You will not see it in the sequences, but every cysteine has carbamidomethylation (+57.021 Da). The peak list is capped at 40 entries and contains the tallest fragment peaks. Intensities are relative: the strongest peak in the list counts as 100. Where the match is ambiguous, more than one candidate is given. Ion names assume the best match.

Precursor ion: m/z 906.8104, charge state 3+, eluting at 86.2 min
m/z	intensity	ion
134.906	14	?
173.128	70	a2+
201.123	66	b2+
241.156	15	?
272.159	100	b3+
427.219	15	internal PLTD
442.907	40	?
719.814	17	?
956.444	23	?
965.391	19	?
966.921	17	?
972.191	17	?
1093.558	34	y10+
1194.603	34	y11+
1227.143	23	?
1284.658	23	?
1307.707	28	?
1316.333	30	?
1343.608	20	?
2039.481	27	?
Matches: {"SIAAPLTDSELEALITGTYSTALQPR": "60%"}

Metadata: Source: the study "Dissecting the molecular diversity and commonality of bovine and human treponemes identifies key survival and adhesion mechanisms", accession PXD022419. Recorded for this sample: material: cell pellet. The proteins underwent trypsin digestion. Which instrument? Q Exactive.